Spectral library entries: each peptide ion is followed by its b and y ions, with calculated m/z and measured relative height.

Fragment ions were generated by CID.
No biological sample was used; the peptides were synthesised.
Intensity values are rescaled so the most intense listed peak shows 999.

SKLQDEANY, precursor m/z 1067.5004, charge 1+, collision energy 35
[329.218, 20] (b3)
[367.161, 20] (y3)
[457.277, 130] (b4)
[496.204, 50] (y4)
[572.304, 500] (b5)
[611.231, 30] (y5)
[701.346, 300] (b6)
[739.289, 150] (y6)
[772.384, 649] (b7)
[852.373, 250] (y7)
[886.427, 999] (b8)
[980.468, 40] (y8)

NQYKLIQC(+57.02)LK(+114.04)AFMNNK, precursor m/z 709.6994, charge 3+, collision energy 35
[243.109, 330] (b2)
[261.156, 130] (y2)
[267.637, 20] (b4(2+))
[324.179, 30] (b5(2+))
[327.157, 40] (y5(2+))
[362.676, 60] (y6(2+))
[375.199, 190] (y3)
[380.721, 70] (b6(2+))
[406.172, 120] (b3)
[483.745, 140] (y7(2+))
[506.239, 290] (y4)
[524.766, 100] (b8(2+))
[534.267, 90] (b4)
[540.287, 240] (y8(2+))
[581.308, 140] (b9(2+))
[620.302, 519] (y9(2+))
[647.351, 220] (b5)
[653.308, 829] (y5)
[684.332, 350] (y10(2+))
[702.377, 130] (b10(2+))
[724.345, 649] (y6)
[737.895, 100] (b11(2+))
[740.874, 190] (y11(2+))
[760.435, 260] (b6)
[797.416, 200] (y12(2+))
[811.430, 380] (b12(2+))
[861.463, 300] (y13(2+))
[876.950, 320] (b13(2+))
[888.494, 290] (b7)
[933.971, 140] (b14(2+))
[942.995, 999] (y14(2+))
[966.483, 280] (y7)
[990.993, 180] (b15(2+))
[1007.024, 90] (y15(2+))
[1048.524, 60] (b8)
[1079.567, 100] (y8)
[1161.609, 200] (b9)
[1239.597, 20] (y9)

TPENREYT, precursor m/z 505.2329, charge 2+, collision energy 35
[199.108, 77] (b2)
[283.129, 96] (y2)
[328.150, 58] (b3)
[341.661, 38] (y5(2+))
[364.172, 58] (b6(2+))
[406.183, 58] (y6(2+))
[442.193, 77] (b4)
[445.704, 999] (b7(2+))
[454.709, 864] (y7(2+))
[568.273, 58] (y4)
[598.294, 77] (b5)
[682.315, 173] (y5)
[727.337, 230] (b6)
[811.358, 307] (y6)
[890.400, 269] (b7)
[908.411, 77] (y7)

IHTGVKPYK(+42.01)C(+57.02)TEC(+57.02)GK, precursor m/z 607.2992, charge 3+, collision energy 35
[251.150, 210] (b2)
[352.198, 20] (b3)
[364.165, 30] (y3)
[533.806, 20] (b9(2+))
[592.757, 40] (y9(2+))
[594.255, 20] (y5)
[656.805, 50] (y10(2+))
[706.339, 10] (y11(2+))
[728.866, 10] (b12(2+))
[734.850, 330] (y12(2+))
[754.286, 30] (y6)
[785.374, 999] (y13(2+))
[837.392, 30] (b14(2+))
[924.391, 10] (y7)
[1184.507, 40] (y9)

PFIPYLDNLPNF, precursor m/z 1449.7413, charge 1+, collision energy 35
[455.265, 40] (b4)
[490.266, 50] (y4)
[604.309, 50] (y5)
[618.329, 120] (b5)
[719.336, 30] (y6)
[731.413, 110] (b6)
[832.420, 30] (y7)
[846.440, 240] (b7)
[960.483, 260] (b8)
[1073.567, 999] (b9)
[1092.536, 460] (y9)
[1170.619, 20] (b10)
[1205.620, 100] (y10)
[1284.662, 649] (b11)